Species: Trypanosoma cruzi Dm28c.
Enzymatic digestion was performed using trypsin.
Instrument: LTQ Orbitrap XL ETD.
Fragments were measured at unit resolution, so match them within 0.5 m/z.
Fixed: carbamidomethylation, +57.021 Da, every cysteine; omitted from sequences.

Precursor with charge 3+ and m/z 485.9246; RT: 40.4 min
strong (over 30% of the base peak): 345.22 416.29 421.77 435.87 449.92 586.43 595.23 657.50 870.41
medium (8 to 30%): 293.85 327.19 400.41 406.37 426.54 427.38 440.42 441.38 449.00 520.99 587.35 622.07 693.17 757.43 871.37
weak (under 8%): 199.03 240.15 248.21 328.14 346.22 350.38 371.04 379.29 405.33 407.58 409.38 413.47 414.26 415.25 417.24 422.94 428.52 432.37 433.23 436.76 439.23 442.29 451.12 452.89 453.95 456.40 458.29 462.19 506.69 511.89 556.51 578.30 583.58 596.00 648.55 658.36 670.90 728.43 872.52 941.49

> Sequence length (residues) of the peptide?
Its length is 15 residues.

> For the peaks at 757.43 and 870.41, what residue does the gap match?
Gap of 112.98 observed, consistent with residue mass 113.08 for leucine or isoleucine (L/I).

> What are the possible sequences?
AAASHFGDLVAAPTK
Certainty: near certain, 99%

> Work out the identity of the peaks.
248.21 y(2)+
345.22 y(3)+
416.29 y(4)+
586.43 y(6)+
293.85 y(6)++
350.38 y(7)++
578.30 y(11)++
622.07 y(12)++
657.50 y(13)++
693.17 y(14)++
757.43 b(8)+
379.29 b(8)++
870.41 b(9)+
435.87 b(9)++
520.99 b(11)++
327.19 y(3)-H2O+
417.24 y(4)+ isotope
587.35 y(6)+ isotope
871.37 b(9)+ isotope

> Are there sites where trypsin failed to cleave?
Zero missed sites.

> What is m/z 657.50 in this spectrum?
m/z 657.50 is identified as y(13)++, representing the last 13 residues (ASHFGDLVAAPTK), charge 2+.